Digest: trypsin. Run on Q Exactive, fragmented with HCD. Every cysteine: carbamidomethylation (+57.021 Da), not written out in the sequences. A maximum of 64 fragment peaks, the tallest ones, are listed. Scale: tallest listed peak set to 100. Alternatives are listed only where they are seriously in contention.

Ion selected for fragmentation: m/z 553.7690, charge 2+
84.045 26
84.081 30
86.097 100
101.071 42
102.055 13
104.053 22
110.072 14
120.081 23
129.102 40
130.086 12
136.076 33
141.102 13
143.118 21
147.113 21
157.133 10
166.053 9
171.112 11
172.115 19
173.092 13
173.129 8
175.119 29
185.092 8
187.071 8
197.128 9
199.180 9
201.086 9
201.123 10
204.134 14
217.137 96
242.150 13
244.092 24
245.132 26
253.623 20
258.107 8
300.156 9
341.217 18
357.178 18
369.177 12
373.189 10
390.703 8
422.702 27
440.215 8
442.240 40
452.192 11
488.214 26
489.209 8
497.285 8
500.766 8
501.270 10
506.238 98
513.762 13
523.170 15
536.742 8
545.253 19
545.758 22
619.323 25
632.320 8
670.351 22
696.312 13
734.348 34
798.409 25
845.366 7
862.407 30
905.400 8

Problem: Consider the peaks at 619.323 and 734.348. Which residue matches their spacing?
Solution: Between the peaks lies a gap of 115.025, matching aspartate (D), for which the residue mass is 115.027.

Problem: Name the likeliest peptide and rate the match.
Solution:
#1 MLQDIPSM(+15.99)R, almost certain, 99%

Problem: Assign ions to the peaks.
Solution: y1 (175.119), y4 (506.238), y4^2 (253.623), y5 (619.323), y6 (734.348), y7 (862.407), b2 (245.132), b3 (373.189), b4 (488.214), y4-CH4SO (442.240), y4-NH3 (489.209), y6-CH4SO (670.351), y7-CH4SO (798.409), y7-H2O^2 (422.702), a2 (217.137), precursor-NH3^2 (545.253), int(PS) (185.092), int(LQ) (242.150), int(QD) (244.092), int(LQD) (357.178), immonium Q-NH3 (84.045), immonium L/I (86.097), immonium Q (101.071), immonium M (104.053), precursor-NH3^2 isotope (545.758)